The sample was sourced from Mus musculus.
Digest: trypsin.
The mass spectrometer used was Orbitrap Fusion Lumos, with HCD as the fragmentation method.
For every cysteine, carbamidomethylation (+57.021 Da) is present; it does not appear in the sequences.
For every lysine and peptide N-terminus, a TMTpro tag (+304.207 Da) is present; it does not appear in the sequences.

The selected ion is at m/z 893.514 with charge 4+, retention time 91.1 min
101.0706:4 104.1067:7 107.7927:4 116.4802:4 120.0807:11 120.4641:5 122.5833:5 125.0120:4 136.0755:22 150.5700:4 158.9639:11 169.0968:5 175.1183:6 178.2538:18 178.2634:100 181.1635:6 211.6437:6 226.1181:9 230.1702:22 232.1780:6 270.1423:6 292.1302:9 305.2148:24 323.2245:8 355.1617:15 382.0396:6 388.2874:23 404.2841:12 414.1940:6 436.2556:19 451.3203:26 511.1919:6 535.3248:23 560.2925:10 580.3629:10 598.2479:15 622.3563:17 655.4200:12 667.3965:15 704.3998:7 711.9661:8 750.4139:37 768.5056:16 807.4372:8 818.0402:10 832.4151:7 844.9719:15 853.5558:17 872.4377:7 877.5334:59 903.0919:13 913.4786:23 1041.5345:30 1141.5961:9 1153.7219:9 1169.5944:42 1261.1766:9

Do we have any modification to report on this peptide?
No reportable modification.

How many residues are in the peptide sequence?
23 amino acid residues.

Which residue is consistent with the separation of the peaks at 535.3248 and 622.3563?
Subtraction gives 87.0315, which matches the residue mass of serine (S) (87.0320).

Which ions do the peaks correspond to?
451.32: y1 +K
580.36: y2 +E
667.40: y3 +S
877.53: y5 +PI
655.42: y6++ +K
711.97: y7++ +L
768.51: y8++ +L
818.04: y9++ +V
853.56: y10++ +A
903.09: y11++ +V
436.26: b1 +M
535.32: b2 +V
622.36: b3 +S
750.41: b4 +Q
913.48: b5 +Y
1041.53: b6 +Q
1169.59: b7 +Q
1141.60: a7
226.12: internal QP
292.13: internal QY
355.16: internal PQE
598.25: internal PQENE
101.07: Q immonium
136.08: Y immonium
305.21: tag ion

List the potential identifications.
1. MVSQYQQPQENEVAVLLKPISEK - 90%

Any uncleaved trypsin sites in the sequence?
Zero missed sites.

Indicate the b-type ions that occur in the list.
b1, b2, b3, b4, b5, b6 and b7.

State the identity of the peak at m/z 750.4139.
The ion observed at m/z 750.4139 is b4. It represents the first 4 residues (MVSQ), charge 1+.